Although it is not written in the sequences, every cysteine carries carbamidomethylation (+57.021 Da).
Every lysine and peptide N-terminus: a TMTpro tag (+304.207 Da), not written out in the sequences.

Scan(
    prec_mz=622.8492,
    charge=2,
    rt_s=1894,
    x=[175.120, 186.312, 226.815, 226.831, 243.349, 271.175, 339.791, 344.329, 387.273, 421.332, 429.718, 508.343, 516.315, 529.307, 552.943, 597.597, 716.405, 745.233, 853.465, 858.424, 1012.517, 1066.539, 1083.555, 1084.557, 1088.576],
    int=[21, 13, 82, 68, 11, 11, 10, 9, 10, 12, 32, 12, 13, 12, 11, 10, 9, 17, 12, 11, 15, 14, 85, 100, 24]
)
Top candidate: SHAEEVIR
Confidence: very high
Modifications: only the fixed ones
Elemental formula: C47[13C]7H90N14[15N]2O17
Bonds covered: 5 of 7
Precursor neutral mass: 1243.684 Da
Fragment assignments:
175.12 → y1
271.18 → y2-NH3
387.27 → y3
429.72 → b5(2+)
516.32 → y4
529.31 → b2
716.41 → y6
853.47 → y7
858.42 → b5

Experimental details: Proteins were digested with trypsin. Acquired on Orbitrap Fusion Lumos.